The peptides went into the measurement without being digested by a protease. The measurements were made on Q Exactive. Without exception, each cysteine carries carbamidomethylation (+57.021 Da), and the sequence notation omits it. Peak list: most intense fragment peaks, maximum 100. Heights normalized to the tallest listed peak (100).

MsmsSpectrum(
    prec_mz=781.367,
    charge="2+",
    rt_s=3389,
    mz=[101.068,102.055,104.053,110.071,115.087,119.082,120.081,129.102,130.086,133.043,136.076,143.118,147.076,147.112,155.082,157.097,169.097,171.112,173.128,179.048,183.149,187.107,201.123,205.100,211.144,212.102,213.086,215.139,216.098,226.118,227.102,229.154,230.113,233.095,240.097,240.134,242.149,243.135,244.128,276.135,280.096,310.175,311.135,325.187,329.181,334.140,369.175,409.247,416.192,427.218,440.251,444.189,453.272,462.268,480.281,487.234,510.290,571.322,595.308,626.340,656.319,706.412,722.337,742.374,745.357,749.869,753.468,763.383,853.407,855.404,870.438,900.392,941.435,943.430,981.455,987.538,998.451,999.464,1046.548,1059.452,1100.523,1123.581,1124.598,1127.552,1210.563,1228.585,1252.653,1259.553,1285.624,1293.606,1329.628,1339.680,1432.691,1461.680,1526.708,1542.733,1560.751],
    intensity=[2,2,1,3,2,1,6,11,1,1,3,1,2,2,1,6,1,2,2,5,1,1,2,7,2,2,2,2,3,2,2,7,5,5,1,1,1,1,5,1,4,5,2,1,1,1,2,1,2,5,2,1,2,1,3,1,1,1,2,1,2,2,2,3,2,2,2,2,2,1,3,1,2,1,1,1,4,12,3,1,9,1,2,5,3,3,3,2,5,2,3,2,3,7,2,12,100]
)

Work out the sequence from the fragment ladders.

With a charge of 2+, the precursor at m/z 781.367 amounts to 1560.719 Da as a neutral molecule.

y fragments, read from the C-terminus, starting with one water and one proton (19.018):
y1 147.112: +128.094 = K
y2 310.175: +163.063 = Y
y3 409.247: +99.072 = V
y4 480.281: +71.034 = A
y5 595.308: +115.027 = D
y6 742.374: +147.066 = F
y7 870.438: +128.064 = Q
y9 1100.523: +230.085 = a gap that could be E + T
y10 1228.585: +128.062 = Q
y11 1329.628: +101.043 = T
From: last y ion; to: whole peptide (MH+); difference: 232.10 = a gap that could be M + T

From the N-terminus, the b series, with one proton (1.007) as its origin:
b2 233.095: +232.088 = a gap that could be M + T
b3 334.140: +101.045 = T

These steps get as far as (232.088 Da)TQ(230.085 Da)QFDAVYK, leaving the gaps open.

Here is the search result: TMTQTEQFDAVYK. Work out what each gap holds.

The gap of 232.088 is TM, calculated 232.088.
The gap of 230.085 is TE, calculated 230.090.
Peptide mass: 1560.713 Da (calculated).

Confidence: 0.99
Peaks accounted for: y1-18 129.102, y9 1100.523, a2 205.100, imm F 120.081, y2 310.175, b2 233.095, y6 742.374, y10-18 1210.563, y7 870.438, y10 1228.585, imm Y 136.076, y11 1329.628, y4 480.281, y5 595.308, y1 147.112, y11-18^2+ 656.319, y7-17 853.407, imm E 102.055, b3 334.140, y3 409.247, y4-18 462.268, imm M 104.053, y1-17 130.086, b4-18 444.189